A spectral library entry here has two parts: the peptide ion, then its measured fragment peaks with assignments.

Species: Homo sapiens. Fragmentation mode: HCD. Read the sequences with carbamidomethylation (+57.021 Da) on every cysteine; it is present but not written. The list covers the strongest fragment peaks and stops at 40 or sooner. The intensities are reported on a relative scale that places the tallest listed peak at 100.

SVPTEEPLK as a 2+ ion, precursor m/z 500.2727
1. 114.092 [8]
2. 129.103 [17] "y1-H2O"
3. 130.087 [14] "y1-NH3"
4. 147.113 [22] "y1"
5. 159.113 [100] "a2"
6. 171.113 [18] "internal-PT-CO"
7. 181.098 [5] "internal-PT-H2O"
8. 183.150 [6] "internal-PL-CO"
9. 187.108 [15] "b2"
10. 199.108 [16] "internal-PT"
11. 199.182 [3]
12. 211.145 [6] "internal-PL"
13. 229.156 [3]
14. 231.098 [3] "internal-TE"
15. 241.083 [2] "internal-EE-H2O"
16. 259.093 [3] "internal-EE"
17. 260.198 [5] "y2"
18. 310.141 [7] "internal-PTE-H2O"
19. 328.151 [5] "internal-PTE"
20. 338.136 [2]
21. 339.240 [5] "y3-H2O"
22. 357.250 [56] "y3"
23. 360.141 [4] "internal-TEE"
24. 398.217 [3] "y7-H2O^2"
25. 407.223 [81] "y7^2"
26. 429.200 [2]
27. 439.182 [3]
28. 457.194 [21] "internal-PTEE"
29. 468.284 [13] "y4-H2O"
30. 486.294 [13] "y4"
31. 554.248 [8] "internal-PTEEP"
32. 597.326 [8] "y5-H2O"
33. 615.337 [28] "y5"
34. 639.337 [6]
35. 667.331 [6] "internal-PTEEPL"
36. 698.378 [4] "y6-H2O"
37. 716.384 [63] "y6"
38. 726.369 [14]
39. 795.431 [3] "y7-H2O"
40. 813.438 [31] "y7"
Reliability: 99%

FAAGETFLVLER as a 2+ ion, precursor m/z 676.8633
1. 110.071 [8]
2. 120.073 [6]
3. 120.081 [100] "Imm-F"
4. 129.066 [5] "internal-AG"
5. 129.102 [24]
6. 133.086 [23]
7. 136.076 [9]
8. 143.081 [6] "internal-AA"
9. 175.119 [35] "y1"
10. 177.112 [6]
11. 191.118 [87] "a2"
12. 201.123 [18]
13. 219.113 [96] "b2"
14. 228.134 [6]
15. 249.123 [7] "internal-TF"
16. 284.007 [13]
17. 290.150 [15] "b3"
18. 305.993 [6]
19. 313.025 [20]
20. 315.040 [20]
21. 407.438 [7]
22. 407.482 [7]
23. 417.245 [27] "y3"
24. 496.992 [7]
25. 516.315 [28] "y4"
26. 554.706 [5]
27. 629.401 [32] "y5"
28. 776.468 [45] "y6"
29. 811.411 [6]
30. 866.499 [6]
31. 877.516 [76] "y7"
32. 996.622 [7]
33. 1006.552 [24] "y8"
34. 1007.568 [13]
35. 1010.547 [6]
36. 1046.570 [5]
37. 1063.575 [77] "y9"
38. 1134.616 [94] "y10"
39. 1205.655 [8] "y11"
40. 1206.652 [10] "y11+i"
Reliability: 99%

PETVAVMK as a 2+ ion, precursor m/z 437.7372
1. 129.102 [49] "y1-H2O"
2. 130.086 [31] "y1-NH3"
3. 136.075 [5]
4. 147.112 [60] "y1"
5. 171.112 [5] "internal-VA"
6. 173.128 [8] "internal-TV-CO"
7. 175.119 [10]
8. 199.107 [94] "a2"
9. 201.123 [12] "internal-TV"
10. 227.102 [58] "b2"
11. 260.141 [8] "y2-H2O"
12. 272.159 [33] "internal-TVA"
13. 278.152 [55] "y2"
14. 301.186 [8]
15. 310.140 [21] "b3-H2O"
16. 325.185 [4]
17. 328.149 [29] "b3"
18. 343.234 [4]
19. 371.229 [21] "internal-TVAV"
20. 377.220 [22] "y3"
21. 383.192 [16]
22. 401.203 [15] "internal-ETVA"
23. 409.208 [9] "b4-H2O"
24. 427.216 [10] "b4"
25. 428.732 [30] "p-H2O^2"
26. 442.241 [10]
27. 448.258 [32] "y4"
28. 470.262 [9] "a5"
29. 480.244 [19] "b5-H2O"
30. 482.261 [8]
31. 498.254 [35] "b5"
32. 500.272 [9]
33. 547.324 [14] "y5"
34. 569.326 [4] "a6"
35. 579.313 [9] "b6-H2O"
36. 597.326 [16] "b6"
37. 612.345 [15]
38. 648.373 [100] "y6"
39. 759.406 [20] "y7-H2O"
40. 777.414 [75] "y7"
Reliability: 99%